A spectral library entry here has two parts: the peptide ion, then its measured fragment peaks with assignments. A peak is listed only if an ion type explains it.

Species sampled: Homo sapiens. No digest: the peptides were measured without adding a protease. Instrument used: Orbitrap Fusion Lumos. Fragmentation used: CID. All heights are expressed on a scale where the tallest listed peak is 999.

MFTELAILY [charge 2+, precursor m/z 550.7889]
• 693.327 : 999 (b6)
• 919.496 : 862 (b8)
• 806.412 : 852 (b7)
• 408.249 : 786 (y3)
• 295.165 : 594 (y2)
• 182.081 : 250 (y1)
• 479.287 : 223 (y4)
• 622.292 : 216 (b5)
• 227.175 : 154 (internal IL)
• 901.489 : 70 (b8-H2O)
• 675.316 : 55 (b6-H2O)
• 199.180 : 55 (internal IL-CO)
• 788.399 : 52 (b7-H2O)
How sure: almost certain, 99%

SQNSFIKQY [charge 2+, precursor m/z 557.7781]
• 438.234 : 999 (y3)
• 933.480 : 710 (b8)
• 899.461 : 675 (y7)
• 677.326 : 557 (b6)
• 467.243 : 367 (b8++)
• 659.311 : 351 (b6-H2O)
• 458.237 : 335 (b8-H2O++)
• 292.129 : 315 (y2-H2O)
• 660.297 : 315 (b6-NH3)
• 182.081 : 300 (y1)
• 310.139 : 285 (y2)
• 805.413 : 284 (b7)
• 882.436 : 276 (y7-NH3)
• 698.388 : 274 (y5)
• 293.113 : 247 (y2-NH3)
• 216.098 : 237 (b2)
• 785.417 : 217 (y6)
How sure: almost certain, 99%

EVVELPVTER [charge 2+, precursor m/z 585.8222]
• 601.330 : 999 (y5)
• 552.303 : 270 (b5-H2O)
• 439.219 : 265 (b4-H2O)
• 714.415 : 265 (y6)
• 843.457 : 206 (y7)
• 942.526 : 146 (y8)
• 310.176 : 91 (b3-H2O)
• 471.767 : 91 (y8++)
• 229.118 : 90 (b2)
• 342.202 : 85 (internal VEL)
• 405.209 : 59 (y3)
• 457.229 : 47 (b4)
• 542.318 : 35 (a5)
• 328.187 : 27 (b3)
• 201.124 : 23 (a2)
• 570.312 : 17 (b5)
• 304.161 : 15 (y2)
• 504.279 : 14 (y4)
How sure: almost certain, 99%

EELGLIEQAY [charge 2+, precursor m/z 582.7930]
• 655.366 : 999 (b6)
• 510.219 : 827 (y4)
• 623.304 : 257 (y5)
• 542.282 : 235 (b5)
• 983.506 : 191 (b9)
• 492.209 : 133 (y4-H2O)
• 784.410 : 74 (b7)
• 637.355 : 67 (b6-H2O)
• 912.467 : 63 (b8)
• 381.176 : 59 (y3)
• 182.081 : 52 (y1)
• 524.273 : 50 (b5-H2O)
• 253.118 : 45 (y2)
• 231.097 : 35 (a2)
• 793.410 : 22 (y7)
How sure: almost certain, 99%

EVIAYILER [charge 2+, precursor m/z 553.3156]
• 530.330 : 999 (y4)
• 417.245 : 791 (y3)
• 693.393 : 764 (y5)
• 395.229 : 627 (b4-H2O)
• 764.430 : 482 (y6)
• 671.377 : 441 (b6-H2O)
• 558.292 : 434 (b5-H2O)
• 324.191 : 389 (b3-H2O)
• 877.514 : 358 (y7)
• 304.161 : 309 (y2)
• 439.260 : 126 (y7++)
• 784.462 : 121 (b7-H2O)
• 802.471 : 111 (b7)
• 201.123 : 104 (a2)
• 544.312 : 102 (precursor-H2O++)
• 229.118 : 90 (b2)
How sure: almost certain, 99%

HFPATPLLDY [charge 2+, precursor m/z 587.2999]
• 877.492 : 999 (b8)
• 554.272 : 680 (b5)
• 992.518 : 596 (b9)
• 496.768 : 583 (b9++)
• 297.108 : 552 (y2)
• 620.328 : 446 (y5)
• 439.251 : 367 (b8++)
• 182.081 : 255 (y1)
• 764.405 : 211 (b7)
• 487.759 : 183 (b9-H2O++)
• 453.225 : 122 (b4)
• 410.192 : 121 (y3)
• 279.097 : 114 (y2-H2O)
How sure: almost certain, 99%